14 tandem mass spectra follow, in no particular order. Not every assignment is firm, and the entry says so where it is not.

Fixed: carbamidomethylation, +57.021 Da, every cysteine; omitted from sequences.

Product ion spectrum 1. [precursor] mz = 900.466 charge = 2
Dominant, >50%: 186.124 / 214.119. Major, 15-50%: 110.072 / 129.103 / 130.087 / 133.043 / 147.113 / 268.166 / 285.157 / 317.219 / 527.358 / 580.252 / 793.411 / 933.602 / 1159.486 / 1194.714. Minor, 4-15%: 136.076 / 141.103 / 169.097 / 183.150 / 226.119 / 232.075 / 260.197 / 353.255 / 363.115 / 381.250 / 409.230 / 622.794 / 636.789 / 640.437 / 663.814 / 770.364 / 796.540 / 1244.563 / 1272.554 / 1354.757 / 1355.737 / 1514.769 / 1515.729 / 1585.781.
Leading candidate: NVACCGGFHRLPLGIK at M+1 [very strong]
Marked peaks: 110.072 is imm(H), 129.103 is y1-H2O, 130.087 is y1-NH3, 133.043 is imm(C(cam)), 147.113 is y1, 186.124 is a2, 214.119 is b2, 232.075 is internal AC, 260.197 is y2, 268.166 is internal PLG, 285.157 is b3, 317.219 is y3, 381.250 is internal LPLG, 527.358 is y5, 580.252 is b10 2+, 636.789 is b11 2+, 640.437 is y6, 770.364 is b14 2+, 793.411 is y14 2+, 796.540 is y7, 933.602 is y8, 1159.486 is b10, 1194.714 is y11, 1272.554 is b11, 1354.757 is y12, 1514.769 is y13, 1585.781 is y14

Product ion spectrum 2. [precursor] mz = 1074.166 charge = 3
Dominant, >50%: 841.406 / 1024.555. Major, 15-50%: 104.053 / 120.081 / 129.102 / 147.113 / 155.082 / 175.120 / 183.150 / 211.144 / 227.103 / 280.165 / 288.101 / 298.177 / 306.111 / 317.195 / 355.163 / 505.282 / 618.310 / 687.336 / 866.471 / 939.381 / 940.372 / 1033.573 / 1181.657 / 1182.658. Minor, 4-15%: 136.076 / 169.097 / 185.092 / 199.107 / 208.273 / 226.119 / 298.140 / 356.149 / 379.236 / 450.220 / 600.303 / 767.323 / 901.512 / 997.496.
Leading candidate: SSMMPLSVTTPLPEEGPEQLGVPGS(ph)PATSDK at M+1 [weak]
Marked peaks: 104.053 is imm(M), 129.102 is y1-H2O, 147.113 is y1, 280.165 is internal PLS-H2O, 288.101 is b3-H2O, 298.177 is internal PLS, 306.111 is b3, 355.163 is internal PEQ, 450.220 is y4, 600.303 is y6-H2O, 618.310 is y6, 687.336 is y7-H3PO4, 841.406 is y9-H3PO4, 939.381 is y9, 997.496 is y11-H3PO4

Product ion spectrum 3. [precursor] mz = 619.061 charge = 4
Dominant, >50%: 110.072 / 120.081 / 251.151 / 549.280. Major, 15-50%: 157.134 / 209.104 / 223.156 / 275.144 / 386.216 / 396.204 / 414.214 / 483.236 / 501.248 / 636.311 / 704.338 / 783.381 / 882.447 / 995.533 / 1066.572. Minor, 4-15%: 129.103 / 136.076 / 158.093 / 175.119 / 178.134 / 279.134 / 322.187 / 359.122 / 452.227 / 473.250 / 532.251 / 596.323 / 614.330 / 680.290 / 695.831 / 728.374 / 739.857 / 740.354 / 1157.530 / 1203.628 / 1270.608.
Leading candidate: HLYSLNANDEIHALVFSPNRY [very strong]
Marked peaks: 110.072 is imm(H), 120.081 is imm(F), 136.076 is imm(Y), 209.104 is internal HA, 223.156 is a2, 251.151 is b2, 275.144 is y4 2+, 322.187 is internal IHA, 359.122 is internal NDE, 386.216 is a3, 396.204 is b3-H2O, 414.214 is b3, 452.227 is y3, 473.250 is a4, 483.236 is b4-H2O, 501.248 is b4, 532.251 is y4-NH3, 549.280 is y4, 596.323 is b5-H2O, 614.330 is b5, 636.311 is y5, 695.831 is b12-NH3 2+, 704.338 is b12 2+, 728.374 is b6, 739.857 is b13 2+, 740.354 is b13 2+ isotope, 783.381 is y6, 882.447 is y7, 995.533 is y8, 1066.572 is y9, 1157.530 is b10, 1203.628 is y10, 1270.608 is b11

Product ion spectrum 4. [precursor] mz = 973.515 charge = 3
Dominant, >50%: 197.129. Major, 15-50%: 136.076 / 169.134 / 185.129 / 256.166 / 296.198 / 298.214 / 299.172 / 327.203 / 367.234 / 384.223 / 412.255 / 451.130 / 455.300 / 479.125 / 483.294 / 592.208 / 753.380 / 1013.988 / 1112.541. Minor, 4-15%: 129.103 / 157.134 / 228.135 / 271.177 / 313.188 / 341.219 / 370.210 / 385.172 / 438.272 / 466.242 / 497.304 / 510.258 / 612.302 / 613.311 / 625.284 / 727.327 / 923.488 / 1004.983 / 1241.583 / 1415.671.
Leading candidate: LAIAAGVPVVPGTEGAVDTFEAVKDFTDK at M+1 [strong]
Marked peaks: 129.103 is y1-H2O, 157.134 is a2, 185.129 is b2, 228.135 is internal AGV, 256.166 is internal AIA, 296.198 is internal VPV, 298.214 is b3, 299.172 is internal AAGV, 313.188 is internal IAAG, 327.203 is internal AIAA, 385.172 is internal PGTE, 510.258 is y4, 625.284 is y5, 753.380 is y6, 923.488 is y8, 1004.983 is y19-H2O 2+, 1013.988 is y19 2+, 1415.671 is y12

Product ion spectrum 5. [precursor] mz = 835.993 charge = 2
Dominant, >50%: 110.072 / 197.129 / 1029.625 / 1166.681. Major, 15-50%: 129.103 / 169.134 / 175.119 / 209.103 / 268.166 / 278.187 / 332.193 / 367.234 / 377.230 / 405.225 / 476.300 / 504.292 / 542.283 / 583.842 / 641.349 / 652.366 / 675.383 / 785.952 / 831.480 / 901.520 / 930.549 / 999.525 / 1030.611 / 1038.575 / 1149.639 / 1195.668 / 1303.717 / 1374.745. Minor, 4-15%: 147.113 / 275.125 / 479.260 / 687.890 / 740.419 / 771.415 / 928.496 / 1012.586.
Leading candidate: VPVAHHVVRPVFGQK at M+1 [very strong]
Marked peaks: 110.072 is imm(H), 129.103 is y1-H2O, 147.113 is y1, 169.134 is a2, 197.129 is b2, 209.103 is internal AH, 268.166 is internal PVA, 275.125 is internal HH, 278.187 is b3-H2O, 332.193 is y3, 367.234 is b4, 405.225 is internal PVAH, 476.300 is a5, 479.260 is y4, 504.292 is b5, 542.283 is internal PVAHH, 583.842 is y10 2+, 641.349 is b6, 652.366 is y11 2+, 675.383 is y6, 687.890 is y12 2+, 740.419 is b7, 785.952 is y14 2+, 831.480 is y7, 930.549 is y8, 1012.586 is y9-NH3, 1029.625 is y9, 1149.639 is y10-NH3, 1166.681 is y10, 1303.717 is y11

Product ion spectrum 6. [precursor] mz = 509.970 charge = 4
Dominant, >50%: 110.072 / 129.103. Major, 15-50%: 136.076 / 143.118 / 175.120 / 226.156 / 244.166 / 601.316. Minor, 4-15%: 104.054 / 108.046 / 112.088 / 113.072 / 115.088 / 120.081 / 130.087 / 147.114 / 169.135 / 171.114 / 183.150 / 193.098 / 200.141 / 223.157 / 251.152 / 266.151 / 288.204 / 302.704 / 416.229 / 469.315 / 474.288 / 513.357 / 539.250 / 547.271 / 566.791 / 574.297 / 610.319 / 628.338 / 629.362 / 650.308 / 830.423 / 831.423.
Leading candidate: KASVSHS(ph)SMGGHGGGMGGMPK [very weak] or GYGMHRDS(ph)PTAHVMPGSR at M+1 [very weak]
Marked peaks, assuming the first: 104.054 is imm(M), 110.072 is imm(H), 129.103 is y1-H2O, 130.087 is y1-NH3, 147.114 is y1, 200.141 is b2, 226.156 is y2-H2O, 244.166 is y2, 610.319 is b6

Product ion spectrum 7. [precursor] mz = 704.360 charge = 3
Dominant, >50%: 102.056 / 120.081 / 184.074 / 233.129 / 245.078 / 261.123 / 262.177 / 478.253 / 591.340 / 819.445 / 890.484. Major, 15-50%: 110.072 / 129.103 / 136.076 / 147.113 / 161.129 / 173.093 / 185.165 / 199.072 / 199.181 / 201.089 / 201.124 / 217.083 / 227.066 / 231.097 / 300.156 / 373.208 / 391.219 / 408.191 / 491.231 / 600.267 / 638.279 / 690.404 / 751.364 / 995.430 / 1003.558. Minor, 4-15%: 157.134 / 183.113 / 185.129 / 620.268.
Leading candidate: EDLPYFTELLAEVISE(me)TK [weak]
Marked peaks: 102.056 is a1, 120.081 is imm(F), 129.103 is y1-H2O, 136.076 is imm(Y), 147.113 is y1, 157.134 is internal LA-CO, 173.093 is internal AE-CO, 183.113 is internal IS-H2O, 185.129 is internal LA, 201.089 is internal AE, 201.124 is internal IS, 217.083 is a2, 227.066 is b2-H2O, 231.097 is internal TE, 233.129 is internal PY-CO, 245.078 is b2, 261.123 is internal PY, 300.156 is internal AEV, 373.208 is y3-H2O, 391.219 is y3, 408.191 is internal PYF, 478.253 is y4, 591.340 is y5, 600.267 is b5-H2O, 638.279 is internal PYFTE, 690.404 is y6, 751.364 is internal PYFTEL, 819.445 is y7, 890.484 is y8, 995.430 is b8, 1003.558 is y9

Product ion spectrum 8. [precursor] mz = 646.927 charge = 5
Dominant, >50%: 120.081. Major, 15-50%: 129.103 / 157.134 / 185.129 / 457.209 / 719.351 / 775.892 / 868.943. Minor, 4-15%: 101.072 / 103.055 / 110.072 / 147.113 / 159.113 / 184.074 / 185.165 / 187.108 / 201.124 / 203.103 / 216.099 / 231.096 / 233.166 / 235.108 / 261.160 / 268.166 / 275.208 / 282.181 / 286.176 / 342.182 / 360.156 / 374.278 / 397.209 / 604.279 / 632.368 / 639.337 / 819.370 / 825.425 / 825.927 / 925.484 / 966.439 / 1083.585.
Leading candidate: ALTEPPFDFSQFLSVICGHSNHLEEVKK at M+1 [strong]
Marked peaks: 101.072 is imm(Q), 110.072 is imm(H), 120.081 is imm(F), 129.103 is y1-H2O, 147.113 is y1, 157.134 is a2, 159.113 is internal SV-CO, 185.129 is b2, 187.108 is internal SV, 201.124 is internal LS, 203.103 is internal TE-CO, 216.099 is internal SQ, 231.096 is internal TE, 233.166 is internal FL-CO, 235.108 is internal FS, 261.160 is internal FL, 268.166 is b3-H2O, 275.208 is y2, 286.176 is b3, 342.182 is internal PPF, 360.156 is internal PFD, 374.278 is y3, 397.209 is b4-H2O, 457.209 is internal PPFD, 604.279 is internal PPFDF, 632.368 is y5, 639.337 is y11 2+, 719.351 is y12 2+, 775.892 is y13 2+, 825.425 is y14 2+, 825.927 is y14 2+ isotope, 868.943 is y15 2+, 925.484 is y16 2+, 1083.585 is y9

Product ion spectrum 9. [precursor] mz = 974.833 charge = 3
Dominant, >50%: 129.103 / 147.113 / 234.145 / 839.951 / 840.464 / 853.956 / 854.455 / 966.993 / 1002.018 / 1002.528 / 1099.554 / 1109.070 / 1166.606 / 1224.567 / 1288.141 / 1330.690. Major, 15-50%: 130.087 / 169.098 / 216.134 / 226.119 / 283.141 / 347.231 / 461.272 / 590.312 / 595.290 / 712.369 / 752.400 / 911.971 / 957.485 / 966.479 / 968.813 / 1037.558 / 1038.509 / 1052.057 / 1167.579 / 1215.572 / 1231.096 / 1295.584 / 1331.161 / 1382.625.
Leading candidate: RQIPGAEFAEPARPSVPGAAVDDENLSK at M+1 [strong]
Marked peaks: 129.103 is y1-H2O, 130.087 is y1-NH3, 147.113 is y1, 169.098 is internal PA, 216.134 is y2-H2O, 226.119 is internal PGA, 234.145 is y2, 347.231 is y3, 461.272 is y4, 590.312 is y5, 712.369 is b13 2+, 752.400 is b7, 853.956 is b16 2+, 854.455 is b16 2+ isotope, 911.971 is y18 2+, 957.485 is b19-H2O 2+, 968.813 is parent-NH3 3+, 1002.018 is b20 2+, 1002.528 is b20 2+ isotope, 1099.554 is b10, 1109.070 is b22 2+, 1166.606 is b23 2+, 1215.572 is y12, 1231.096 is b24 2+, 1288.141 is b25 2+

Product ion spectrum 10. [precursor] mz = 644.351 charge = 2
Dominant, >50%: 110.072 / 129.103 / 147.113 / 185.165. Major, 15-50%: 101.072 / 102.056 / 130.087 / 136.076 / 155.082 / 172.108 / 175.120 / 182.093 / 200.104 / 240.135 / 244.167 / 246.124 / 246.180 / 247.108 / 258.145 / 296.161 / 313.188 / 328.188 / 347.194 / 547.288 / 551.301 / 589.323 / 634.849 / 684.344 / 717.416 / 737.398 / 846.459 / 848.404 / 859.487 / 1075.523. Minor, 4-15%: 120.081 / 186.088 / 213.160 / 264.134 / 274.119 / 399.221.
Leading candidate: QALQEKLEAEK at M+1 [very strong]
Marked peaks: 101.072 is a1, 102.056 is imm(E), 129.103 is y1-H2O, 130.087 is y1-NH3, 147.113 is y1, 172.108 is a2, 182.093 is b2-H2O, 200.104 is b2, 258.145 is y2-H2O, 296.161 is b3-NH3, 313.188 is b3, 347.194 is y3, 589.323 is y5, 634.849 is parent-H2O 2+, 717.416 is y6, 846.459 is y7

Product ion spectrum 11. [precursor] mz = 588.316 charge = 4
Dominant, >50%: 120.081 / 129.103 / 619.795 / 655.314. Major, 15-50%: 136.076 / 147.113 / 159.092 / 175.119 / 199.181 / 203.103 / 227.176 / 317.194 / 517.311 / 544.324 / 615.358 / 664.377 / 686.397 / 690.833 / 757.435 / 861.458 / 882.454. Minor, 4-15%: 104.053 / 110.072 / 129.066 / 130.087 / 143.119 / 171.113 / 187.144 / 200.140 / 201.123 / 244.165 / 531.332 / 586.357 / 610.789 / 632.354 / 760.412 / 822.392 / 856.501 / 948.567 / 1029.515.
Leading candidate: YEVHHGVTISDAAIVAAANLAAR at M+1 [very strong]
Marked peaks: 110.072 is imm(H), 136.076 is imm(Y), 143.119 is internal VA-CO, 171.113 is internal VA, 175.119 is y1, 201.123 is internal VT, 317.194 is y3, 544.324 is y5, 610.789 is b11-H2O 2+, 615.358 is y6, 619.795 is b11 2+, 655.314 is b12 2+, 686.397 is y7, 690.833 is b13 2+, 757.435 is y8, 822.392 is b7, 856.501 is y9

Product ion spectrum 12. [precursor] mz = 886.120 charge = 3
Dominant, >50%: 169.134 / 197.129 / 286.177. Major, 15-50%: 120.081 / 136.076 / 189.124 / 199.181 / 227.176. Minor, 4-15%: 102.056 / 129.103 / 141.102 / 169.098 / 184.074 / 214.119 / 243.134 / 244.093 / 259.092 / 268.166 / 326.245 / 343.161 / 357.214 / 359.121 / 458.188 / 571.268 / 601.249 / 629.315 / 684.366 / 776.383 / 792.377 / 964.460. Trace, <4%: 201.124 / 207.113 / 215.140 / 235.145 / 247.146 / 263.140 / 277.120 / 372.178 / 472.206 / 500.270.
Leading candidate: IIVNEDLETAYKELEEFVYAPVA at M+1 [strong]
Marked peaks: 102.056 is imm(E), 120.081 is imm(F), 136.076 is imm(Y), 141.102 is internal AP-CO, 169.098 is internal AP, 169.134 is internal PV-CO, 189.124 is y2, 197.129 is internal PV, 199.181 is a2, 214.119 is internal VN, 215.140 is internal LE-CO, 227.176 is b2, 235.145 is internal VY-CO, 243.134 is internal LE, 244.093 is internal NE, 247.146 is internal FV, 259.092 is internal EE, 263.140 is internal VY, 268.166 is y3-H2O, 277.120 is internal EF, 286.177 is y3, 326.245 is b3, 343.161 is internal VNE, 357.214 is y4, 359.121 is internal NED, 372.178 is internal ELE, 458.188 is internal VNED, 472.206 is internal NEDL, 500.270 is internal KELE

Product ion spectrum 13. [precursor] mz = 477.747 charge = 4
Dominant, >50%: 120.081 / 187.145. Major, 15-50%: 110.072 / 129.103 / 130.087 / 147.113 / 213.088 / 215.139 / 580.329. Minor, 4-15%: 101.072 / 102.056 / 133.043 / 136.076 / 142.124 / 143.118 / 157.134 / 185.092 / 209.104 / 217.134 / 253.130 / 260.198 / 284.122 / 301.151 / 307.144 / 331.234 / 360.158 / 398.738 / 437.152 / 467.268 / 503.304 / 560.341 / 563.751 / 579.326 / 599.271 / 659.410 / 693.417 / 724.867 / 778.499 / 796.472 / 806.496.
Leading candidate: TIFPDAEEAHHVGTAALK at M+1 [very strong]
Marked peaks: 102.056 is imm(E), 110.072 is imm(H), 120.081 is imm(F), 129.103 is y1-H2O, 130.087 is y1-NH3, 147.113 is y1, 185.092 is internal PD-CO, 187.145 is a2, 209.104 is internal AH, 213.088 is internal PD, 215.139 is b2, 260.198 is y2, 284.122 is internal PDA, 301.151 is internal GTAA, 331.234 is y3, 360.158 is internal FPD, 398.738 is y8 2+, 467.268 is y9 2+, 560.341 is y6, 659.410 is y7, 724.867 is y14 2+, 796.472 is y8

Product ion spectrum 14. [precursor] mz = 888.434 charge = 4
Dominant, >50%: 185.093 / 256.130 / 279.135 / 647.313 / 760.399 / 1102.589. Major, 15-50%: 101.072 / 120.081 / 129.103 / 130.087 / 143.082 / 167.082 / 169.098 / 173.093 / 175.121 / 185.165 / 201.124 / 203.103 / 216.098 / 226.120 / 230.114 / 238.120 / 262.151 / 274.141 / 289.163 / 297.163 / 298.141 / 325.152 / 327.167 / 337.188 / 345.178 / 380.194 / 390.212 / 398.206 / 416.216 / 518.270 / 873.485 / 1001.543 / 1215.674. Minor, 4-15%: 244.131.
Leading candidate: TTAAAPAPASTAS(ph)PSSGNVEASLSQITQLLEQQSR at M+1 [weak] or TTAAAPAPAS(ph)TASPSSGNVEASLSQITQLLEQQSR at M+1 [very weak] or TTAAAPAPASTASPS(ph)SGNVEASLSQITQLLEQQSR at M+1 [very weak] or TTAAAPAPAST(ph)ASPSSGNVEASLSQITQLLEQQSR at M+1 [very weak]
Marked peaks, assuming the first: 101.072 is imm(Q), 143.082 is internal AA, 169.098 is internal AP, 173.093 is internal TA, 175.121 is y1, 185.093 is b2-H2O, 201.124 is internal SL, 203.103 is b2, 216.098 is internal SQ, 226.120 is internal TAA-H2O, 230.114 is internal TQ, 244.131 is internal TAA, 256.130 is b3-H2O, 262.151 is y2, 274.141 is b3, 327.167 is b4-H2O, 337.188 is internal APAP, 345.178 is b4, 390.212 is y3, 398.206 is b5-H2O, 416.216 is b5, 518.270 is y4, 647.313 is y5, 760.399 is y6, 873.485 is y7, 1001.543 is y8, 1102.589 is y9, 1215.674 is y10

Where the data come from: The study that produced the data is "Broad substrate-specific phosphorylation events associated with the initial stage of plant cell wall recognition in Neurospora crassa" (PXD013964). The sample derives from Neurospora crassa. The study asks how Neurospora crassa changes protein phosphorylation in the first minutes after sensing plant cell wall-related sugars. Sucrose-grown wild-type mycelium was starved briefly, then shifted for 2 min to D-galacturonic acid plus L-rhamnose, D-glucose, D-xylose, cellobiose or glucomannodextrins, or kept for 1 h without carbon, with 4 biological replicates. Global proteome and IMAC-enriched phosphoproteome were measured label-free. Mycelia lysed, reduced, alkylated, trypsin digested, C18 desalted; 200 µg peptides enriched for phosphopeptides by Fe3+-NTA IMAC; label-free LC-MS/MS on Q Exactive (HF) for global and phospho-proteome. Enzymatic digestion was performed using trypsin.